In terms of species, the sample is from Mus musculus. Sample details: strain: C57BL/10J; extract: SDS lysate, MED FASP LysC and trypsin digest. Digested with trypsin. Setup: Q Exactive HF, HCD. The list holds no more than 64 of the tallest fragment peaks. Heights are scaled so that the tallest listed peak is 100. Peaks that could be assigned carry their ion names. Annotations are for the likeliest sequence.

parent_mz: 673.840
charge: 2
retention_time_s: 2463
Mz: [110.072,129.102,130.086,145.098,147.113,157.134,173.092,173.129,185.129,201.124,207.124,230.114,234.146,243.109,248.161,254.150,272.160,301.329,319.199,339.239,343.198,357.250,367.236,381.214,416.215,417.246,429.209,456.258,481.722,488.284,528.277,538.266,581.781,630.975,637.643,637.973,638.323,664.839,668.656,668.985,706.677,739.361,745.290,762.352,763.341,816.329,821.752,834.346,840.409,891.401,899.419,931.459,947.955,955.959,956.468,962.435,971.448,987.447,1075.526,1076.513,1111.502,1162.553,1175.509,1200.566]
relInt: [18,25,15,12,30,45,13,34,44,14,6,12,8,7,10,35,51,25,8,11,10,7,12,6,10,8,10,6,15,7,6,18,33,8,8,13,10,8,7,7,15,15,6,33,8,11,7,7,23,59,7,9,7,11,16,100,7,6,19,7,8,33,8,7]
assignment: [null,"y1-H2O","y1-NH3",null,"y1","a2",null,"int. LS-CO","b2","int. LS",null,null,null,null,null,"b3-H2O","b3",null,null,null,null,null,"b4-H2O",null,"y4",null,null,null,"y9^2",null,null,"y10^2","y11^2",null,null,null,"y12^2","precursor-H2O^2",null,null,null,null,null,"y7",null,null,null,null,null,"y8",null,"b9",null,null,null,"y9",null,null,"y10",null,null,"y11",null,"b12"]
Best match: ALSIAESCRPGDK, probability 99%
Calculated monoisotopic mass: 1345.6660 Da
Backbone bonds with an ion: 8 of 12
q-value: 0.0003
From protein: Succinate dehydrogenase [ubiquinone] flavoprotein subunit, mitochondrial (Sdha, Q8K2B3)
Location: 468-480
Observed mass: 1345.665 Da
Peptide ends: one end was not made by the enzyme
Order not fixed by the main ion series: S7-R9, P10-D12